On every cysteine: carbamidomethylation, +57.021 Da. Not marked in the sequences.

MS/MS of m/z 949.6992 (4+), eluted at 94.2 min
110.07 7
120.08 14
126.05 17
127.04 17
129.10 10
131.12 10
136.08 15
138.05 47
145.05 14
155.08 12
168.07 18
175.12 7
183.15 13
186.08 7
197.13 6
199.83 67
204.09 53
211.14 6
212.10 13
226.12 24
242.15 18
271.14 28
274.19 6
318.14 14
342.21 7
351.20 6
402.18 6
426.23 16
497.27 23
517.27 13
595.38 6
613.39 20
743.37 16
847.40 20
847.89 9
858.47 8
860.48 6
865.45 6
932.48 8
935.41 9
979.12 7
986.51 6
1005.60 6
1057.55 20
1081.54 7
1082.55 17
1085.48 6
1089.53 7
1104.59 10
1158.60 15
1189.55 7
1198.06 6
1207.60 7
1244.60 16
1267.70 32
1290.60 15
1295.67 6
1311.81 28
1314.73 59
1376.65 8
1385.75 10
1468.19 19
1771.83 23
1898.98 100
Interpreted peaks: {"271.14": "b3", "1771.83": "y15", "1057.55": "y9", "136.08": "imm. Y", "1290.60": "y22²⁺", "1158.60": "y10", "120.08": "imm. F", "517.27": "y4", "129.10": "a2", "858.47": "y7", "175.12": "y1", "1081.54": "y18²⁺", "110.07": "imm. H", "274.19": "y2", "1295.67": "y11"}
Interpretation: VGNVSFQMPQQGEMTFDKPYSEHTAQLIDNEVR, 90%
Modifications: none
Theoretical neutral mass: 3794.7669 Da
Mass error: +0.2 ppm
Matched intensity: 18%
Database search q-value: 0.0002
Protein match: AFG3-like protein 2 (552166, A0A7M7RAK7)
Taxon: Apis mellifera
Precursor neutral mass: 3794.768 Da

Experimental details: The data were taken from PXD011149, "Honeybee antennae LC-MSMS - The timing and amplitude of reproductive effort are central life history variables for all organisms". The biological source of the sample is Apis mellifera. Protein digestion was performed with trypsin. Tandem mass spectra were obtained on Q Exactive.